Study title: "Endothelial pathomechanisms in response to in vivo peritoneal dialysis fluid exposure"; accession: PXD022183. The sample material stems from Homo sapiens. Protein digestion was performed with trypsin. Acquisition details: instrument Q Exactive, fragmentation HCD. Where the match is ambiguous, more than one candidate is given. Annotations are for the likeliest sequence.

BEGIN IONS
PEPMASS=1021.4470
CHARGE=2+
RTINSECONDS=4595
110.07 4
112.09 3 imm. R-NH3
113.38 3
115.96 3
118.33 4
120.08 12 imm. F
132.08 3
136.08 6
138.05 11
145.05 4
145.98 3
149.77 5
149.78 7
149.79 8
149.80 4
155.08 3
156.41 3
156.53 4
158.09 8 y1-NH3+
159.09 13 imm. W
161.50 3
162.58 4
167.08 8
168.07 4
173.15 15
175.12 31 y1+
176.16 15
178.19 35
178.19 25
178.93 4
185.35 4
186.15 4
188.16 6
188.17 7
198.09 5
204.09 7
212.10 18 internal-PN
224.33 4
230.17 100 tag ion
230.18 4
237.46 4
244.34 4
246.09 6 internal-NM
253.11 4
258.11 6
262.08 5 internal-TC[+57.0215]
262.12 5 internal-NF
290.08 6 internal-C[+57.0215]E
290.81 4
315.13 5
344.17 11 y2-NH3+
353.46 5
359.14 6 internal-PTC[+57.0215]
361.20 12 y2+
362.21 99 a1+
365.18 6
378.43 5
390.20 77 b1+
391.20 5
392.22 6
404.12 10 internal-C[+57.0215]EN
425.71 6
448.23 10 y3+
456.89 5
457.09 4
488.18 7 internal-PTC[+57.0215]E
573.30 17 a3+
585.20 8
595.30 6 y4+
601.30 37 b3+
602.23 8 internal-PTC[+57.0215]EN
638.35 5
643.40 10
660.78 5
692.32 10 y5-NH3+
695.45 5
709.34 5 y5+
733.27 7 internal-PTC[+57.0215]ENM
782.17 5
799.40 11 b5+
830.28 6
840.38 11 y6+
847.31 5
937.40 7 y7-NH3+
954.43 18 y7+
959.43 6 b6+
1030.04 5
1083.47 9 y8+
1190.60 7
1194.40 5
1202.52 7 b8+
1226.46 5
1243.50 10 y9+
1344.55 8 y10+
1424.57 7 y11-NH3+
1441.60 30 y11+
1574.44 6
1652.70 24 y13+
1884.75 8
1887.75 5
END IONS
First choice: [+229.1629]-C[+57.0215]PNPTC[+57.0215]ENMNFSWR (99%)
Calculated mass: 2040.8807 Da
Error: -0.6 ppm
Matched intensity: 64%
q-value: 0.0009
Species: Homo sapiens
Neutral mass: 2040.879 Da
Order not fixed by the main ion series: P2-N3